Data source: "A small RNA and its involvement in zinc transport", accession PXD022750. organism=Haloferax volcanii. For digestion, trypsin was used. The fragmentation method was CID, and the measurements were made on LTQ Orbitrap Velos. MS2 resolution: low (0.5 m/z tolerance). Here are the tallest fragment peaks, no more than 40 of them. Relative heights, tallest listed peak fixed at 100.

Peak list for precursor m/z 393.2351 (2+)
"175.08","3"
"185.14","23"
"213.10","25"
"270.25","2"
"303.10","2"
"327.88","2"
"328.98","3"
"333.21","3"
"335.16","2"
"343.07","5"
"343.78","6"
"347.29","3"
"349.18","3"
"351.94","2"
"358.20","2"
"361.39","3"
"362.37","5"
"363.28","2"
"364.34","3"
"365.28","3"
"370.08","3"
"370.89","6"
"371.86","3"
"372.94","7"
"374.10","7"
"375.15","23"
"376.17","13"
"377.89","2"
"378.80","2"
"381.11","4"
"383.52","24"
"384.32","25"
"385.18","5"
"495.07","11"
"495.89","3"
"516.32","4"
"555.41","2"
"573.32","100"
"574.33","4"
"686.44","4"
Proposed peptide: VLGGGQVR (98%)
Mods: none; Elemental formula: C33H60N12O10; Backbone bonds with an ion: 4 of 7; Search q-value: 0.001; Precursor neutral mass: 784.456 Da
Peak assignments: 175.08 = y1, 185.14 = a2, 213.10 = b2, 270.25 = b3, 343.78 = y7^2+, 516.32 = y5, 573.32 = y6, 574.33 = y6 isotope, 686.44 = y7